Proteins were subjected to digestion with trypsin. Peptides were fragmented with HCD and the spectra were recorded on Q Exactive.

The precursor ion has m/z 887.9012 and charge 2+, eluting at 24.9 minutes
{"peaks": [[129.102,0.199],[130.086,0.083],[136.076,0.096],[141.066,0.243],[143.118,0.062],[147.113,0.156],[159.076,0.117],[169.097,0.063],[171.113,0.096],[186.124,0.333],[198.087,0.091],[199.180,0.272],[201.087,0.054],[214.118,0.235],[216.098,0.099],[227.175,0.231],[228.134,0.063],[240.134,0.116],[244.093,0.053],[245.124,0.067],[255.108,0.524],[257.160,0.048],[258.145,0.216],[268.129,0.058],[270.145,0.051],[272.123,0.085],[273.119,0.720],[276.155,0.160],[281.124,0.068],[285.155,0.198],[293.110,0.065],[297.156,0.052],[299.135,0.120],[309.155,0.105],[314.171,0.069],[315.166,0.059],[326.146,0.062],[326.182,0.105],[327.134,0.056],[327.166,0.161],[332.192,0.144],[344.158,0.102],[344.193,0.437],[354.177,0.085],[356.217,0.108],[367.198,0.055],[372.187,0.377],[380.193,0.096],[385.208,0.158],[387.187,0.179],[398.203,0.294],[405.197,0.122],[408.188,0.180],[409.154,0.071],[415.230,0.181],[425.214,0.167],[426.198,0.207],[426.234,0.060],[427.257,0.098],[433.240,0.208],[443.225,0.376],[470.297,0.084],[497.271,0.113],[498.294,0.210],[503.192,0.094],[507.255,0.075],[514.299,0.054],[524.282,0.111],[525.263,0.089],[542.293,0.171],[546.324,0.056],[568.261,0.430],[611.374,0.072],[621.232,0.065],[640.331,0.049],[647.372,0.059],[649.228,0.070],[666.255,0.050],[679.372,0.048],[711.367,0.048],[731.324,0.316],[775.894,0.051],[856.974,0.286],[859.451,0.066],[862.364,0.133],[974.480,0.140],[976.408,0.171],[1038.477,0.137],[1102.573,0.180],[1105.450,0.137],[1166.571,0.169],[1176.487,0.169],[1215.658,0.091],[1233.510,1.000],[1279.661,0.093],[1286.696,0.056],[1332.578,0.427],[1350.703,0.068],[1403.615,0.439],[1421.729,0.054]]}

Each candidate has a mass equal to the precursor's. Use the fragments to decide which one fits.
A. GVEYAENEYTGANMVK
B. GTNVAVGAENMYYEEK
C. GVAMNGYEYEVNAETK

It is B, GTNVAVGAENMYYEEK.

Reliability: 99%
Peaks accounted for: 1233.510 -> y10+; 273.119 -> b3+; 255.108 -> b3-H2O+; 1403.615 -> y12+; 344.193 -> a4+; 568.261 -> y4+; 1332.578 -> y11+; 372.187 -> b4+; 443.225 -> b5+; 186.124 -> int NV-CO; 731.324 -> y5+; 141.066 -> b2-H2O+; 214.118 -> int NV; 258.145 -> y2-H2O+; 426.198 -> b5-NH3+; 129.102 -> y1-H2O+; 285.155 -> int NVA; 415.230 -> a5+; 387.187 -> y3-H2O+; 976.408 -> y7+; 542.293 -> b6+; 1176.487 -> y9+; 425.214 -> b5-H2O+; 276.155 -> y2+; 147.113 -> y1+; 1105.450 -> y8+; 862.364 -> y6+; 405.197 -> y3+; 159.076 -> b2+; 524.282 -> b6-H2O+; 216.098 -> int TN; 136.076 -> immonium Y; 171.113 -> int VA; 198.087 -> int TN-H2O; 525.263 -> b6-NH3+; 354.177 -> b4-H2O+; 130.086 -> y1-NH3+; 409.154 -> int NMY; 245.124 -> a3+; 293.110 -> int YE; 228.134 -> int AVG; 143.118 -> int VA-CO; 315.166 -> int TNV; 327.134 -> int YY; 514.299 -> a6+; 201.087 -> int AE; 244.093 -> int EN; 297.156 -> int TNV-H2O